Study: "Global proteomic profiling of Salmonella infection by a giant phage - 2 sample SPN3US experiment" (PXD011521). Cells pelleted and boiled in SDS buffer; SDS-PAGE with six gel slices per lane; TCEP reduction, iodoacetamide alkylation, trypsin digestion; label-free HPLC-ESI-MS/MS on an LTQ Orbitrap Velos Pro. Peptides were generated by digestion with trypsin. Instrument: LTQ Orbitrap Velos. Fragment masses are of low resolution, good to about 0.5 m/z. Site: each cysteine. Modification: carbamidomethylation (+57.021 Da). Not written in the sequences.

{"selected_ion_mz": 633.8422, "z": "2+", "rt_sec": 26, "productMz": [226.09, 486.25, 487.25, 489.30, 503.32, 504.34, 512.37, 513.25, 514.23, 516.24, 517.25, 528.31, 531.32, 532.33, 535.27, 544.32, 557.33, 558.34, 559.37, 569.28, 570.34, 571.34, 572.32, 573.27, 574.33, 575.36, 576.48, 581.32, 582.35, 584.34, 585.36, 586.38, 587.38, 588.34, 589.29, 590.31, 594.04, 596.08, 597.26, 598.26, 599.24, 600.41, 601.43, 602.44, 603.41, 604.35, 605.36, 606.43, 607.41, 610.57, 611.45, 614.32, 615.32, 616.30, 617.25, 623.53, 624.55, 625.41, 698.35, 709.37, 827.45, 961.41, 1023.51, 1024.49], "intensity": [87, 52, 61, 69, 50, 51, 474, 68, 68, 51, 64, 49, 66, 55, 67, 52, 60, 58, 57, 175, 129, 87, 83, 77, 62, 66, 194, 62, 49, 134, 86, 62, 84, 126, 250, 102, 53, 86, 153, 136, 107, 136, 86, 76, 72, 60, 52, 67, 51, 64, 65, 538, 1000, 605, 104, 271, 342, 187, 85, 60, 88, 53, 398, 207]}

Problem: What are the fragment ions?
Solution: 487.25 (y5), 584.34 (y6 +P), 698.35 (y7 +N), 827.45 (y8 +E), 1023.51 (y10 +PV), 512.37 (y10++), 576.48 (y11++ +K), 569.28 (b5), 226.09 (b2-H2O), 624.55 (precursor-H2O++), 1024.49 (y10 isotope)

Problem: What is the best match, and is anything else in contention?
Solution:
1. DKPVENPGIAAR, probability 99%

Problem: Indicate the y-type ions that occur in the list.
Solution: y5, y6, y7, y8, y10 and y11.